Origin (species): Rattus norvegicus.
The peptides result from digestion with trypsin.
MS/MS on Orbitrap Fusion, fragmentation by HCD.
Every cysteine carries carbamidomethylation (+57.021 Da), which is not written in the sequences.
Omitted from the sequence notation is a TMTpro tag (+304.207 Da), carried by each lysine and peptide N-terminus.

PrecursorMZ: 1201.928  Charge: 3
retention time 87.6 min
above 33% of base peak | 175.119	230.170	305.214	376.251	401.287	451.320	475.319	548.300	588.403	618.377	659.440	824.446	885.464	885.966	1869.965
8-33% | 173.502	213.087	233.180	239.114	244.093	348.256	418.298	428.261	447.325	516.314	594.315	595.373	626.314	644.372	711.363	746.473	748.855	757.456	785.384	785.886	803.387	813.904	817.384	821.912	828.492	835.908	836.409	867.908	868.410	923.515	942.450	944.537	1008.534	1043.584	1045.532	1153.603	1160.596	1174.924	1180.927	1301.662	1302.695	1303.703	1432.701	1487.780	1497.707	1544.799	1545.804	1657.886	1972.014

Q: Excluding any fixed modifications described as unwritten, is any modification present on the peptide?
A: Yes, it is modified: oxidation on M6.

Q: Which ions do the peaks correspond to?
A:
175.119: y1
401.287: y3
516.314: y4
644.372: y5
757.456: y6
828.492: y7
1043.584: y9
1302.695: y12
1487.780: y14
1544.799: y15
1657.886: y16
1869.965: y18
376.251: b1
475.319: b2
588.403: b3
659.440: b4
746.473: b5
1008.534: b7
817.384: b12^2
867.908: b13^2
1045.532: y20-18^2
944.537: b7-64
1301.662: b10-64
1432.701: b11-64
348.256: a1
447.325: a2
213.087: internal PD
239.114: internal HT
244.093: internal NE
305.214: cleaved tag
868.410: b13^2+i
1303.703: y12+i
1545.804: y15+i

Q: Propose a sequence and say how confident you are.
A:
1) AVLASM(ox)DNENMHTPDIGGQGTTSQAIQDIIR, secure, 99%
Probable co-eluting peptide: GADYLVTEVENGGSLGSK, charge 2, m/z 1202.64; its peaks: y1 451.320, b3 548.300, y3 595.373, b4 711.363, b5 824.446, b6 923.515, b8 1153.603, y16 1972.014